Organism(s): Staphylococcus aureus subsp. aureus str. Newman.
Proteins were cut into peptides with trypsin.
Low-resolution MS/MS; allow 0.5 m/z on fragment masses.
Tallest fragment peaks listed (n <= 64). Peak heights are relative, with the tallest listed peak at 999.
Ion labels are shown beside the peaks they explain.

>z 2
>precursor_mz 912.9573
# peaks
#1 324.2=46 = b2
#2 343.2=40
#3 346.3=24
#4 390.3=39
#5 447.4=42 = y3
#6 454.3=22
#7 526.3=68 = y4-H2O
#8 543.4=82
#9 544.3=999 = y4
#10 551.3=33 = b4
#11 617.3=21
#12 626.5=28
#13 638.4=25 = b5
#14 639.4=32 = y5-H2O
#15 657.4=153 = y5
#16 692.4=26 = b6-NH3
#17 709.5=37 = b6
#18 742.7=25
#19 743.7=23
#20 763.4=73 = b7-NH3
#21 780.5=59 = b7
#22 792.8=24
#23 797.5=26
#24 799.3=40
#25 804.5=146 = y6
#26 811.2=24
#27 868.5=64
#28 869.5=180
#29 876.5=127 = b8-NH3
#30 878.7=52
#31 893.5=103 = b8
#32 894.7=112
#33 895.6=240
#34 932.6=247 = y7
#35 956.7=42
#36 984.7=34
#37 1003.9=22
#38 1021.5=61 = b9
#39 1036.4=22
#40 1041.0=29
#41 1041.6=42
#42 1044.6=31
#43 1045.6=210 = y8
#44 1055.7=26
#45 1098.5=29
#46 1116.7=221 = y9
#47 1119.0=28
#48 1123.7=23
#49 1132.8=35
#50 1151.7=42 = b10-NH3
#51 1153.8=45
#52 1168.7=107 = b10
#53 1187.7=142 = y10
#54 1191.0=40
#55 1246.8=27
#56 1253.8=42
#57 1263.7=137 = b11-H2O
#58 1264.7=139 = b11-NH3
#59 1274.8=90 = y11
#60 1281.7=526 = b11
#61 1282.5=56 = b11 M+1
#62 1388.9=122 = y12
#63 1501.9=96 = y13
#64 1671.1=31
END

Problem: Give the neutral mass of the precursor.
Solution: M = (m/z − 1.00728) × 2 = 1823.900 Da.

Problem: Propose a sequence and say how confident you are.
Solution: YC[Carbamidomethyl]INSAAIQFIPYEK[Label:13C(6)15N(2)] (prob. 0.99)

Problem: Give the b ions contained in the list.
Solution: b2, b4, b5, b6, b7, b8, b9, b10 and b11.